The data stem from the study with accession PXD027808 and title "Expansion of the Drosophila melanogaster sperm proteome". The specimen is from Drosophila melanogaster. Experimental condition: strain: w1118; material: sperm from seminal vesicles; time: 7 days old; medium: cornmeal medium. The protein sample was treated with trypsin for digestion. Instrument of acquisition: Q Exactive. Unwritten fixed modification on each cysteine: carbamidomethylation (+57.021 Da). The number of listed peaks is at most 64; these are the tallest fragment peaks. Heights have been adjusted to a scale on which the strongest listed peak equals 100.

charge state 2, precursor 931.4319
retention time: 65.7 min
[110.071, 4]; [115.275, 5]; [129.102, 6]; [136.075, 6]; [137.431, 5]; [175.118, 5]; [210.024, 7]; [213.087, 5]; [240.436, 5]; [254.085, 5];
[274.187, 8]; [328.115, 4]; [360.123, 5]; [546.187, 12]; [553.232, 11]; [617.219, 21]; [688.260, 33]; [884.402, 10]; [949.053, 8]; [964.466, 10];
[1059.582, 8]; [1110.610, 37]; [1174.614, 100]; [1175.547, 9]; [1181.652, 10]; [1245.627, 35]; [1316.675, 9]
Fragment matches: 175.12 = y1, 213.09 = b2, 274.19 = y2, 328.12 = b3, 360.12 = PDM[Oxidation] internal, 546.19 = b5, 617.22 = b6, 688.26 = b7, 964.47 = y8, 1110.61 = y10-CH4SO, 1174.61 = y10, 1181.65 = y11-CH4SO, 1245.63 = y11, 1316.68 = y12
Proposed peptide: DPDM[Oxidation]AAAPILVM[Oxidation]ESDVR (high)
Modified residues: oxidation on M4 and oxidation on M12; Molecular formula: C77H128N20O29S2; Calculated monoisotopic mass: 1860.8598 Da; Mass error: -5.6 ppm; Explained intensity: 77%; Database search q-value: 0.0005; Order not fixed by the main ion series: D1-P2, M4-A5, P8-I9, L10-D15